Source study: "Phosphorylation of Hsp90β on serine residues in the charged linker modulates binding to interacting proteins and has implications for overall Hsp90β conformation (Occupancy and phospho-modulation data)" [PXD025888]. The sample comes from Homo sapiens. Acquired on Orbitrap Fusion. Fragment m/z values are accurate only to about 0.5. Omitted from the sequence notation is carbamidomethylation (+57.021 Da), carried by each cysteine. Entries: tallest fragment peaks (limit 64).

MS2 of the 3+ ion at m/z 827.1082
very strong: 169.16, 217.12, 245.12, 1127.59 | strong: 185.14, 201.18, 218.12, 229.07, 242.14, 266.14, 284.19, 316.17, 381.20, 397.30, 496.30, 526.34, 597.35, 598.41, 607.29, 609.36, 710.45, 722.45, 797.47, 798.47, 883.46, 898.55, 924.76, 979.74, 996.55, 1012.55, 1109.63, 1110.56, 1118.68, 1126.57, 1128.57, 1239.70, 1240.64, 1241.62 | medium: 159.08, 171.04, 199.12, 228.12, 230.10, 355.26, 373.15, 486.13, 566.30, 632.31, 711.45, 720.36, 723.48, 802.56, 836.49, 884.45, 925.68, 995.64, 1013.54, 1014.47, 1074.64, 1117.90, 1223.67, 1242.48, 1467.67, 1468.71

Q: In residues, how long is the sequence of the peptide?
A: A total of 22 residues.

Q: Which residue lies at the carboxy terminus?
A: K = lysine.

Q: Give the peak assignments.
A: 199.12 -> y3^2 | 217.12 -> a2 | 245.12 -> b2 | 266.14 -> y2-18 | 284.19 -> y2 | 316.17 -> b3 | 397.30 -> y3 | 526.34 -> y4 | 597.35 -> y5 | 598.41 -> y5 M+1 | 632.31 -> b6 | 710.45 -> y6 | 797.47 -> y7 | 802.56 -> y14^2 | 898.55 -> y8 | 924.76 -> y16^2 | 979.74 -> y17-18^2 | 1012.55 -> y9 or b9 | 1126.57 -> y10 | 1127.59 -> b10 | 1128.57 -> b10 M+1 | 1223.67 -> b11-17 | 1239.70 -> y11 | 1240.64 -> b11 | 1241.62 -> b11 M+1 | 1467.67 -> y13 or b13

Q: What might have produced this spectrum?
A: LMASTQPFK(+8.01)DIINNTSLAELEK(+8.01)
Probability: 0.99

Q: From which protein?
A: Poly(A)-specific ribonuclease PARN (PARN, O95453), residues 327 to 348.

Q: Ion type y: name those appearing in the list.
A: y2, y3, y4, y5, y6, y7, y8, y10, y11, y14 and y16.

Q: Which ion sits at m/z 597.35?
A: m/z 597.35: y5, the last 5 residues (AELEK), charge 1+.

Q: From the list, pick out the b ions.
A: b2, b3, b6, b10 and b11.